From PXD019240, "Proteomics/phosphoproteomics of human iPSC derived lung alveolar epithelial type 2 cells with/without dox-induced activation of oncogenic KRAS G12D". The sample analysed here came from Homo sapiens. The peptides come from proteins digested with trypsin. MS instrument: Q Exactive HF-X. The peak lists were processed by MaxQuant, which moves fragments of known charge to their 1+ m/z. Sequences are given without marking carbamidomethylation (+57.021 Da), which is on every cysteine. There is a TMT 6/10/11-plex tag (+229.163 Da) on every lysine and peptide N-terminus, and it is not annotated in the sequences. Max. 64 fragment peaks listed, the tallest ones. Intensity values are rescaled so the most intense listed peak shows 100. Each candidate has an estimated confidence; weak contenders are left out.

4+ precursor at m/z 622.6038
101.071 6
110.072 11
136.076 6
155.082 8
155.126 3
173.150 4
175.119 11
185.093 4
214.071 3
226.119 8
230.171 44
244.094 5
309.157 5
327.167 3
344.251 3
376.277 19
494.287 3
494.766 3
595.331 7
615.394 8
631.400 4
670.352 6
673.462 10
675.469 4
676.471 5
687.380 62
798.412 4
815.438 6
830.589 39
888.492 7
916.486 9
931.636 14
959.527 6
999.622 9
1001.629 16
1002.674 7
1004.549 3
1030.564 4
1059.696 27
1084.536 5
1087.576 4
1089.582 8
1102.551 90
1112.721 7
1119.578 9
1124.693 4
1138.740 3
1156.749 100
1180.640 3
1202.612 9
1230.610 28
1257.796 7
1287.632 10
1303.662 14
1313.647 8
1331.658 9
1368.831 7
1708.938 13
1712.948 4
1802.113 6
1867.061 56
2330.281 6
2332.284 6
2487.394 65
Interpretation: RWDQTADQTPGATPKK
Estimated confidence: almost certain
Chemical formula: C101[13C]12H182N27[15N]3O32
Mass error: +0.4 ppm
Intensity explained: 70%
Source protein: Splicing factor 3B subunit 1 (SF3B1, O75533)
Location: 199-214
Species: Homo sapiens
Precursor neutral mass: 2486.386 Da
Order not shown by the fragments: R1-D3, A6-D7, P14-K15
What each peak is: Q immonium at 101.071; int(PG) at 155.082; int(PGA) at 226.119; whole tag at 230.171; int(DQ) at 244.094; int(QTP-18) at 309.157; int(QTP) at 327.167; y1 at 376.277; b3-17 at 670.352; b3 at 687.380; b4-17 at 798.412; b4 at 815.438; y3 at 830.589; a5 at 888.492; b5 at 916.486; y4 at 931.636; y5 at 1002.674; y6 at 1059.696; b7-18 at 1084.536; b7 at 1102.551; y7-18 at 1138.740; y7 at 1156.749; a8 at 1202.612; b8 at 1230.610; y8 at 1257.796; a9 at 1303.662; b9-18 at 1313.647; b9 at 1331.658; y9-17 at 1368.831; prec at 2487.394